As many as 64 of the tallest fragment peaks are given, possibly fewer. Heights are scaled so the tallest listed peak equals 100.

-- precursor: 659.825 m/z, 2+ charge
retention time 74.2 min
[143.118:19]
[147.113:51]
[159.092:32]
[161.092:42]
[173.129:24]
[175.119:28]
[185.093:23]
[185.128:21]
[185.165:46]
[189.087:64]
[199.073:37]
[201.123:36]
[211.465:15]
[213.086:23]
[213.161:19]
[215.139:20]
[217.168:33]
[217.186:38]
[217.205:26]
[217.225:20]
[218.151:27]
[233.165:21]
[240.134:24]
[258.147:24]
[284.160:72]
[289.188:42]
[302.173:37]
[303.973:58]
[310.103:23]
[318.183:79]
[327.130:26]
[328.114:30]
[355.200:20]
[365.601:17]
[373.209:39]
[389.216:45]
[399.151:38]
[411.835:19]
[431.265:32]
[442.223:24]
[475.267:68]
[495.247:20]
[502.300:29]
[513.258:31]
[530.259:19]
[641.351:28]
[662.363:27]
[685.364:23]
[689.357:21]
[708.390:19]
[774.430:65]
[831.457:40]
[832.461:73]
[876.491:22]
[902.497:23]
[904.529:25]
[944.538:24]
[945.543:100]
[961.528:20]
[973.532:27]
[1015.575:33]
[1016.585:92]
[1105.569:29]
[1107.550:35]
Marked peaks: y(1) +K (147.11), y(2) +A (218.15), y(3) +A (289.19), y(4) +W (475.27), y(6) +LW (774.43), y(7) +Q (902.50), y(8) +A (973.53), y(2)-17 (201.12), b(2)-18 (199.07), b(3)-18 (328.11), b(4)-18 (399.15), a(2) (189.09), imm(W) (159.09)
Best match: ESEAQLWWAAK
Estimated probability: 99%
Formula: C61H87N15O18 | Calculated mass: 1317.6354 Da | Share of listed intensity explained: 25% | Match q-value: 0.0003 | Neutral mass: 1317.635 Da

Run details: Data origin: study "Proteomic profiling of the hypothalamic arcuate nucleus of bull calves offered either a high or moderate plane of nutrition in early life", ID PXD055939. Material from Bos taurus was analysed. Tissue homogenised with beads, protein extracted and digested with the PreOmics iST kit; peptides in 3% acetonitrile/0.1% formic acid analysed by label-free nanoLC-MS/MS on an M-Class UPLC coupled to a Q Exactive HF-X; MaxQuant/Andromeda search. Sample conditions: material: hypothalamic arcuate nucleus. The protease used was trypsin. Peptides were fragmented with HCD.